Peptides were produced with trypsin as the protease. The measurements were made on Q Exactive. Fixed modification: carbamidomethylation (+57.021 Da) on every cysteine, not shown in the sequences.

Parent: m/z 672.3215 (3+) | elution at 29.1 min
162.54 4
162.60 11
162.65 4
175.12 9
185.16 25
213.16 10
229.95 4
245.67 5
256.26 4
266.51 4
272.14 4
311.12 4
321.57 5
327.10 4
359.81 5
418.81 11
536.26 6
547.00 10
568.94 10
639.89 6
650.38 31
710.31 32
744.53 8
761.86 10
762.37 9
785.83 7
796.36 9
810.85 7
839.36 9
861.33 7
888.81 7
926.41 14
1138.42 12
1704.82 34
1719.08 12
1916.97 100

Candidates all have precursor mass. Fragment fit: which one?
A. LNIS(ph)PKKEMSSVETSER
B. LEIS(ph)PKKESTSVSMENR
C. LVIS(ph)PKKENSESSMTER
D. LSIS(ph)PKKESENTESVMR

Select C (LVIS(ph)PKKENSESSMTER). Per candidate, the matched b and y ions number 2 for A, 1 for B, 7 for C and 1 for D.

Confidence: near certain
Fragment matches: y1 (175.12); a2 (185.16); b2 (213.16); y4 (536.26); y6 (710.31); y13^2 (761.86); y14-98^2 (796.36); y7 (839.36); y8 (926.41); y15-98 (1704.82)